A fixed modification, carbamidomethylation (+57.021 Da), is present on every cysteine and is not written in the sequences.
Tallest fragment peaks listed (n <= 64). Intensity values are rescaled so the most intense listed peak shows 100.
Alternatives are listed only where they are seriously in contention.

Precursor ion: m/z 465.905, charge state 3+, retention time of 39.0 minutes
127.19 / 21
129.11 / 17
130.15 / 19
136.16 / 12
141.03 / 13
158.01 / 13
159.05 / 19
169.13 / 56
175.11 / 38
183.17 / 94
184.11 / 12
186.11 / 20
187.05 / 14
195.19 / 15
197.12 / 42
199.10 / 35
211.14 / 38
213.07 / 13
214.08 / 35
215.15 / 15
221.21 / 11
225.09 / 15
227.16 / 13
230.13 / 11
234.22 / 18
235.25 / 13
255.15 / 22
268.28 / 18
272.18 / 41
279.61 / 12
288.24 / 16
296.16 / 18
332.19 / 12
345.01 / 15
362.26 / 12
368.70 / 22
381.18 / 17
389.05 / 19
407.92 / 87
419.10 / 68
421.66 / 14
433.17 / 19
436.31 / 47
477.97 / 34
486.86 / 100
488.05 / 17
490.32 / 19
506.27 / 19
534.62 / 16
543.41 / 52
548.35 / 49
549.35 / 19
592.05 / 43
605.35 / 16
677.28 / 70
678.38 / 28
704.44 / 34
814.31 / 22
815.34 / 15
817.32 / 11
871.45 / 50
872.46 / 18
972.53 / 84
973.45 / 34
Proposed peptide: VNPLTGHEEFPR, 99%
PTMs: none
Monoisotopic mass: 1394.6943 Da
Bond coverage: 11 of 11
Source protein: NAD(+) diphosphatase (MSMEG_1946, A0QTS4)
Taxon: Mycolicibacterium smegmatis
Precursor neutral mass: 1394.693 Da
Residues the ladder does not order: none
Matched peaks: 175.11 [y1], 186.11 [a2], 197.12 [b2-NH3], 214.08 [b2], 255.15 [y2-NH3], 272.18 [y2], 407.92 [y6++], 419.10 [y3], 433.17 [y11+++], 436.31 [y7++], 486.86 [y8++], 543.41 [y9++], 548.35 [y4], 549.35 [y4 13C], 592.05 [y10++], 677.28 [y5], 678.38 [y5 13C], 814.31 [y6], 871.45 [y7], 872.46 [y7 13C], 972.53 [y8], 973.45 [y8 13C]

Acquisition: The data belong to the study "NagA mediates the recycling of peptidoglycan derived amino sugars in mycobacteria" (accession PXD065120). Sample species: Mycolicibacterium smegmatis. Conditions of this sample: material: whole cells; medium: Middlebrook 7H9; time: mid-exponential phase (OD600 0.8); genotype: nagA deletion mutant. Protease: trypsin. Data were collected on Orbitrap Fusion. Fragments were measured at unit resolution, so match them within 0.5 m/z.